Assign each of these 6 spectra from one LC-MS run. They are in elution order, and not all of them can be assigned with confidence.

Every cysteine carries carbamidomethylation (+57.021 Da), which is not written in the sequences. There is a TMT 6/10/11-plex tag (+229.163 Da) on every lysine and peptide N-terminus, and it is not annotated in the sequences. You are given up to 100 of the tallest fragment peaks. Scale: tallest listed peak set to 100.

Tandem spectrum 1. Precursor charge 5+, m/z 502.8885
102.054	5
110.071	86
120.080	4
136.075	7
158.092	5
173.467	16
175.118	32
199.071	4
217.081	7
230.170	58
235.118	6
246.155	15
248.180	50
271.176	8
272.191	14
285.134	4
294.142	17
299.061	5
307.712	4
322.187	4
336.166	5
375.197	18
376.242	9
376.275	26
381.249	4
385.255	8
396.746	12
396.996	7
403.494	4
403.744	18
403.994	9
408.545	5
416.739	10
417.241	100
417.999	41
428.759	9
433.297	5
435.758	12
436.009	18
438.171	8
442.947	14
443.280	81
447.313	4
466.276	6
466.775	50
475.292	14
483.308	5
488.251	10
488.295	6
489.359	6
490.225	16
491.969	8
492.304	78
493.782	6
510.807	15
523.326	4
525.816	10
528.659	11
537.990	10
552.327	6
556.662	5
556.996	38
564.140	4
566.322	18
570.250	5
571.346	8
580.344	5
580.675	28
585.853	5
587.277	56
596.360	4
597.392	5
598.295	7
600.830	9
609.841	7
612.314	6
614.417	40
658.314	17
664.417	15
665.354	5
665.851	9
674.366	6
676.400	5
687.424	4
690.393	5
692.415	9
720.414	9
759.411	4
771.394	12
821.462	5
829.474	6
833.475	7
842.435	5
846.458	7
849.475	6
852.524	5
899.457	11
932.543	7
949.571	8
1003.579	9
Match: KGNKPDFHGALAPDEAR
Certainty: good
Other contenders: none
PTMs: only the fixed ones
Elemental formula: C103[13C]12H183N28[15N]3O31
Bond coverage: 11 of 16
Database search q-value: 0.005
From protein: D-aminoacyl-tRNA deacylase (CTHT_0046160, G0S9K0)
Assignments:
102.054 immonium E
110.071 immonium H
120.080 immonium F
158.092 y1-NH3
175.118 y1
230.170 tag ion
246.155 y2
285.134 y5-H2O++
294.142 y5++
375.197 y3
443.280 b6+++
490.225 y4
492.304 b7+++
537.990 b8+++
556.996 b9+++
570.250 y5-NH3
580.675 b10+++
587.277 y5
658.314 y6
664.417 b6++
771.394 y7
842.435 y8
899.457 y9

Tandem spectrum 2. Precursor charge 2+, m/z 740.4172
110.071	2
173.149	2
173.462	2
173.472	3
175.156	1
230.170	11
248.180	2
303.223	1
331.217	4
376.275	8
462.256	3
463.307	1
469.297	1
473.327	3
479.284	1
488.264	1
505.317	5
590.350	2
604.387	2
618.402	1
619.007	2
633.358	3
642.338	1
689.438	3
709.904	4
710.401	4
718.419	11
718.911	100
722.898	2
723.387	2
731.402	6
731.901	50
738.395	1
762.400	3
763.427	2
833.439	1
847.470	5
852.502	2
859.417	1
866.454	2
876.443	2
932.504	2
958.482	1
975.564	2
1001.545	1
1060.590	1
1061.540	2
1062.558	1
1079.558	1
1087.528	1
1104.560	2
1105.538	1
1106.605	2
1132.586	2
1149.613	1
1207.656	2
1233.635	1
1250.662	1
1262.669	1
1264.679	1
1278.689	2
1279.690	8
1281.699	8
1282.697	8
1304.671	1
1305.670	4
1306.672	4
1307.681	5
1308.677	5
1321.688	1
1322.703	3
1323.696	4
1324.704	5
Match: not identified

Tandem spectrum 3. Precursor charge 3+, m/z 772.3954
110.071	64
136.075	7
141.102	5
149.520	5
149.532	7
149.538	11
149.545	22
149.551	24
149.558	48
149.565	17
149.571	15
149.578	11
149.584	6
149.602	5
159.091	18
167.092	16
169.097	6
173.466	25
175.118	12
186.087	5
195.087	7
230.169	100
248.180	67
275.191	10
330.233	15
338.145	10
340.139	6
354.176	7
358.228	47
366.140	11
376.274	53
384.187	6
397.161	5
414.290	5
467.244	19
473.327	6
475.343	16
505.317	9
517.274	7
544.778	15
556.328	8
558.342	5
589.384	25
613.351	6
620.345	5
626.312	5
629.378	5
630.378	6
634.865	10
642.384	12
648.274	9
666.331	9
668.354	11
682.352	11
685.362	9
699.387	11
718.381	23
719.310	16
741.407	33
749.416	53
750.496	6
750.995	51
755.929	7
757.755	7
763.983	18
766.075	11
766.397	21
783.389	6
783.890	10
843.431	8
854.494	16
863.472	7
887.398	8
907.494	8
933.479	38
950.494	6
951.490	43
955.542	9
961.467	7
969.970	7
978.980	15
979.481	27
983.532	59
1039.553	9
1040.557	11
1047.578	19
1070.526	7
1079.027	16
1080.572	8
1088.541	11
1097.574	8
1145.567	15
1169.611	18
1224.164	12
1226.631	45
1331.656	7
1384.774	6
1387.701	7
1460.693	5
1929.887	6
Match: not identified

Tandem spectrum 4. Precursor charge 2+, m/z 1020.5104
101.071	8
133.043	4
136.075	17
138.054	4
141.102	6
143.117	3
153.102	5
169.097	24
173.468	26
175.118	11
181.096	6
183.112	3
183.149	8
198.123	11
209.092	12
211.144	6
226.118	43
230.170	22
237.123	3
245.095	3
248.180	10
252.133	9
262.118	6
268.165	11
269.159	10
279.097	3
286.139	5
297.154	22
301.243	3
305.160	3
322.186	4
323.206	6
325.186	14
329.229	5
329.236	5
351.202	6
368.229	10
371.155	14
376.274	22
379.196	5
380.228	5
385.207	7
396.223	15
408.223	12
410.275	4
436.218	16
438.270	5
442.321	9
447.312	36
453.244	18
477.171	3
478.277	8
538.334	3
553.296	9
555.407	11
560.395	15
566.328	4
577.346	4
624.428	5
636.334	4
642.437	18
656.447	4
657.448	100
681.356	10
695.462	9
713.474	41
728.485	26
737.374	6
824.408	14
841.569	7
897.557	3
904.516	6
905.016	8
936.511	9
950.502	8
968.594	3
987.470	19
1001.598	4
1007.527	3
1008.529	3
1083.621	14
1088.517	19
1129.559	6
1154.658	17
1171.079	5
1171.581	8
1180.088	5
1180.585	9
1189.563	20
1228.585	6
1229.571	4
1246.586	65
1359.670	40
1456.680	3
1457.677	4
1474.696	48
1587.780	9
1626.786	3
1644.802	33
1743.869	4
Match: no confident match

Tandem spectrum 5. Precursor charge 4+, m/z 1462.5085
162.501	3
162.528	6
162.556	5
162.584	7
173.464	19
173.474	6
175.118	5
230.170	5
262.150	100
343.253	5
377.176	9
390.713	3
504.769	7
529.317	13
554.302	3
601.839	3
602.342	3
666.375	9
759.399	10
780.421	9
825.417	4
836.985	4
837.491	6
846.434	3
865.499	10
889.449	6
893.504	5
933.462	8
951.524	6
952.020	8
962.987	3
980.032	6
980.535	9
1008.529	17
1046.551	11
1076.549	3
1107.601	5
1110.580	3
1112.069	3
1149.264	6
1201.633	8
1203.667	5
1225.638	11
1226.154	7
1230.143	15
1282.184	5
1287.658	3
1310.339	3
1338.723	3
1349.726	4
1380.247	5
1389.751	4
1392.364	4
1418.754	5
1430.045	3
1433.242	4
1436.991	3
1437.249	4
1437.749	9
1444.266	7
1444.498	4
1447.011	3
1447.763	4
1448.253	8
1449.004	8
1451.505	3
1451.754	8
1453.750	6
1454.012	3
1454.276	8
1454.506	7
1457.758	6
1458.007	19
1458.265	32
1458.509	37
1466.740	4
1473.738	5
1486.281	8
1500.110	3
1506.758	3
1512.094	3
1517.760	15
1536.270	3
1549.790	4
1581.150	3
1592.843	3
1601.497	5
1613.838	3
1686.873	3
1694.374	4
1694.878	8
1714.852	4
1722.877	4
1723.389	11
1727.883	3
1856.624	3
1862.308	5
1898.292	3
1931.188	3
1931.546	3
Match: no confident match

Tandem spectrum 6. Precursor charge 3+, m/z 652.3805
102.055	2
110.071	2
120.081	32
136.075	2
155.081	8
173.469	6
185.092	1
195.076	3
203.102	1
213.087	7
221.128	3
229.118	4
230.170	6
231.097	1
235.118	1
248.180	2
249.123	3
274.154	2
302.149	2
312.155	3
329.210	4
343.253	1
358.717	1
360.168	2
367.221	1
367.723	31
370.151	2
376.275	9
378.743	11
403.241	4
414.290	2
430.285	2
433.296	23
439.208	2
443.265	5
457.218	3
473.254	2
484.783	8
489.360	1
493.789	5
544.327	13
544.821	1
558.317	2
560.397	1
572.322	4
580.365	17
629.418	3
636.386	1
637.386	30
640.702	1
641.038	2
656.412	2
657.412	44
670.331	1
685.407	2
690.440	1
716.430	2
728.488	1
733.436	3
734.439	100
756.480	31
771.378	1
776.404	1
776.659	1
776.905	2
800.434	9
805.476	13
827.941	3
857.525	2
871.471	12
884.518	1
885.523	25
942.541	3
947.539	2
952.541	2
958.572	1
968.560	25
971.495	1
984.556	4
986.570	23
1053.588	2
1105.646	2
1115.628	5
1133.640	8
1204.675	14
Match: no peptide assigned

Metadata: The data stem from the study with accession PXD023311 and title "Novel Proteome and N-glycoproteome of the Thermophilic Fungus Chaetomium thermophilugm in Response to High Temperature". The sample analysed here came from Thermochaetoides thermophila. Sample details: strain: CGMCC 3.17990; material: mycelium; medium: CCM medium; time: 3 days growth; temperature: 30, 50 and 55 °C mixed in one TMT set; fraction: 9. Peptides were produced with trypsin as the protease. Spectra from Q Exactive Plus, fragmentation method HCD.